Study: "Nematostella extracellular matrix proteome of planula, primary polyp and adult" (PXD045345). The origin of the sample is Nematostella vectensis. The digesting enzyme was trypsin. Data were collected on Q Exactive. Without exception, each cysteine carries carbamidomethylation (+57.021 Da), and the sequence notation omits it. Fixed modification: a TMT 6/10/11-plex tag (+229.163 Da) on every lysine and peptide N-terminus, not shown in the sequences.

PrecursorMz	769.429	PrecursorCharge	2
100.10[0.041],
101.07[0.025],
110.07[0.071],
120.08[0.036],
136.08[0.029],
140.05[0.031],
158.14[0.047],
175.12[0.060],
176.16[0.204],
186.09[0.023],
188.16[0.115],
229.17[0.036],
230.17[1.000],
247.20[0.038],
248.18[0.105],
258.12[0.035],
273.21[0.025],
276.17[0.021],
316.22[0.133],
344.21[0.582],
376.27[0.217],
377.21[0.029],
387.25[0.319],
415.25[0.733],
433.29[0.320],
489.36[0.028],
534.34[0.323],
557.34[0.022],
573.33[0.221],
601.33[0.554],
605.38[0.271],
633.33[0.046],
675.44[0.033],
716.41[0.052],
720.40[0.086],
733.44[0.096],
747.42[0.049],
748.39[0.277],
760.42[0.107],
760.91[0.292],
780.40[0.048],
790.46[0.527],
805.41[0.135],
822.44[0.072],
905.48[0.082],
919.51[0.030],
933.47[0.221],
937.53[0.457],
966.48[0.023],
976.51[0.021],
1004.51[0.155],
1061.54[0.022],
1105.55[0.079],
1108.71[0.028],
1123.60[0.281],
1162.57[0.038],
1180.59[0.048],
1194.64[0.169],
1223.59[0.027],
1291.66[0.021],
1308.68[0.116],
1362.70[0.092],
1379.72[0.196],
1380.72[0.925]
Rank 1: NAWFGQATGK [very strong, 99%]
PTMs: only the fixed ones
Elemental formula: C65[13C]8H110N16[15N]2O18
Monoisotopic mass: 1536.8455 Da
Bond coverage: 9 of 9
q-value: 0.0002
Protein's organism: Nematostella vectensis
Neutral mass: 1536.843 Da
Order taken from the database: none
Assigned peaks:
* 101.07 = imm(Q)
* 120.08 = imm(F)
* 186.09 = int. GQ
* 230.17 = tag ion
* 258.12 = int. AW
* 316.22 = a1
* 344.21 = b1
* 376.27 = y1
* 387.25 = a2
* 415.25 = b2
* 433.29 = y2
* 534.34 = y3
* 573.33 = a3
* 601.33 = b3
* 605.38 = y4
* 716.41 = y5-NH3
* 720.40 = a4
* 733.44 = y5
* 748.39 = b4
* 760.42 = prec-H2O++
* 760.91 = prec-NH3++
* 790.46 = y6
* 805.41 = b5
* 905.48 = a6
* 919.51 = y7-H2O
* 933.47 = b6
* 937.53 = y7
* 976.51 = a7
* 1004.51 = b7
* 1105.55 = b8
* 1123.60 = y8
* 1162.57 = b9
* 1194.64 = y9